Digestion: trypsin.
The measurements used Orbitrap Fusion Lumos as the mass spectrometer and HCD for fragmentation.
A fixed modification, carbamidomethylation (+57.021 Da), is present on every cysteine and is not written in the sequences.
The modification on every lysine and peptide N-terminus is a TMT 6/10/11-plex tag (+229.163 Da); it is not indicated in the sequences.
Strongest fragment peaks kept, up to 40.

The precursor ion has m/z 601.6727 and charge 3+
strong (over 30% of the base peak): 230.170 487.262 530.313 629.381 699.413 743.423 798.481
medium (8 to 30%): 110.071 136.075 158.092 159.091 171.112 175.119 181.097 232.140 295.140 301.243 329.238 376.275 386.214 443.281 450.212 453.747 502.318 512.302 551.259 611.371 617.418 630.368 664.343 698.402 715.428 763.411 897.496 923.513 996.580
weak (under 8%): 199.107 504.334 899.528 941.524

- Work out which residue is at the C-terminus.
  Arginine [R].

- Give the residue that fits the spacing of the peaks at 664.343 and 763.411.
  Gap of 99.068 observed, consistent with residue mass 99.068 for valine (V).

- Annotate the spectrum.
  175.12  y1 +R
232.14  y2 +G
450.21  y4 +AM[Oxidation]
551.26  y5 +T
664.34  y6 +L
763.41  y7 +V
329.24  b1 +V
443.28  b2 +N
530.31  b3 +S
629.38  b4 +V
743.42  b5 +N
941.52  b7 +PT
158.09  y1-NH3
386.21  y4-CH4SO
487.26  y5-CH4SO
699.41  y7-CH4SO
798.48  y8-CH4SO
899.53  y9-CH4SO
996.58  y10-CH4SO
512.30  b3-H2O
611.37  b4-H2O
923.51  b7-H2O
301.24  a1
502.32  a3
715.43  a5
171.11  int(PT-CO)
181.10  int(PT-H2O)
199.11  int(PT)
230.17  cleaved tag

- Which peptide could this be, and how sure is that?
  VNSVNPTVVLTAM[Oxidation]GR
Probability: 99%

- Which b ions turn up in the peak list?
  b1, b2, b3, b4, b5 and b7.